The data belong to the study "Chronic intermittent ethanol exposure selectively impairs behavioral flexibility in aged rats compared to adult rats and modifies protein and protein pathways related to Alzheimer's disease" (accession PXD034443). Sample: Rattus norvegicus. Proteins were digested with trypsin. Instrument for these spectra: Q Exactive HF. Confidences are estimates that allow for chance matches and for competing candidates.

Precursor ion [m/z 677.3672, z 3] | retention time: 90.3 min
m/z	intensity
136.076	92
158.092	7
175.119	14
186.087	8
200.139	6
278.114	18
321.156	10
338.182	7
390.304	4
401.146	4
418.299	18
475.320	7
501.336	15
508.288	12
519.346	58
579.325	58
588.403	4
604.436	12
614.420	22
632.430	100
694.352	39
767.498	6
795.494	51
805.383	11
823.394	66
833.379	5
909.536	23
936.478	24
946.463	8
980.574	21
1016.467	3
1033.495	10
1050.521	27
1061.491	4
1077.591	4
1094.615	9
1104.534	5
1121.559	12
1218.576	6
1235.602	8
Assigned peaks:
mz,ion
175.119,y1 +R
338.182,y2 +Y
508.288,y4 +GI
579.325,y5 +A
694.352,y6 +D
823.394,y7 +E
936.478,y8 +I
1050.521,y9 +N
1121.559,y10 +A
1235.602,y11 +N
418.299,b1 +(tmtpro)-L
519.346,b2 +T
632.430,b3 +I
795.494,b4 +Y
909.536,b5 +N
980.574,b6 +A
1094.615,b7 +N
158.092,y1-NH3
321.156,y2-NH3
805.383,y7-H2O
1033.495,y9-NH3
1104.534,y10-NH3
1218.576,y11-NH3
501.336,b2-H2O
614.420,b3-H2O
1077.591,b7-NH3
390.304,a1
604.436,a3
767.498,a4
186.087,internal-NA
278.114,internal-YN
136.076,Y immonium
Interpretation: (tmtpro)-LTIYNANIEDAGIYR, very high
Modifications: a TMTpro tag on the N-terminus; Theoretical neutral mass: 2029.0805 Da; Precursor mass error: -0.4 ppm; Bonds covered: 13 of 14; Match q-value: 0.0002; Measured neutral mass: 2029.080 Da